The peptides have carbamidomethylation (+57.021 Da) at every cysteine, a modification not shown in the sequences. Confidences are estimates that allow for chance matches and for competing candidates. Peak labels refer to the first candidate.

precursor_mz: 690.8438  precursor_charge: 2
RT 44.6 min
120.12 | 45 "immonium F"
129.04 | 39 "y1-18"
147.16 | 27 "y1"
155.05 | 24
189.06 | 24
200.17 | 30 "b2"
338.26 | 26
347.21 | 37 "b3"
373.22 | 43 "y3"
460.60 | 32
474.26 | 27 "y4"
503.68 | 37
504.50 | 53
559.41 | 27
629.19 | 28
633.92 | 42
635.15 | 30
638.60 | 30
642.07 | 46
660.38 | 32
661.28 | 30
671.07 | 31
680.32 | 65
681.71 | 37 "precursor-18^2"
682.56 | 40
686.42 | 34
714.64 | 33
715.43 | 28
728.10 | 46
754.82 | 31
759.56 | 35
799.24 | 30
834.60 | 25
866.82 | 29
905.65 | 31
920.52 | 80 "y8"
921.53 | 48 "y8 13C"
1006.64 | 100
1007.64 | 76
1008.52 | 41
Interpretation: QAFNPSVYTPEK
Estimated probability: 98%
Other possibilities: none
Error: +0.7 ppm
Backbone bonds with an ion: 6 of 11
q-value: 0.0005
Residues the ladder does not order: Q1-A2, P5-Y8, P10-E11

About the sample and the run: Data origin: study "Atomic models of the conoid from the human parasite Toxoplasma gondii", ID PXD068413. Source organism: Toxoplasma gondii. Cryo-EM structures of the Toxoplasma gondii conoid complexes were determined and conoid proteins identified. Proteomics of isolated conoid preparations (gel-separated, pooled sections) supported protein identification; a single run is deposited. Proteolysis was carried out with trypsin. These spectra were measured on Orbitrap Eclipse. Fragment tolerance: 0.5 m/z.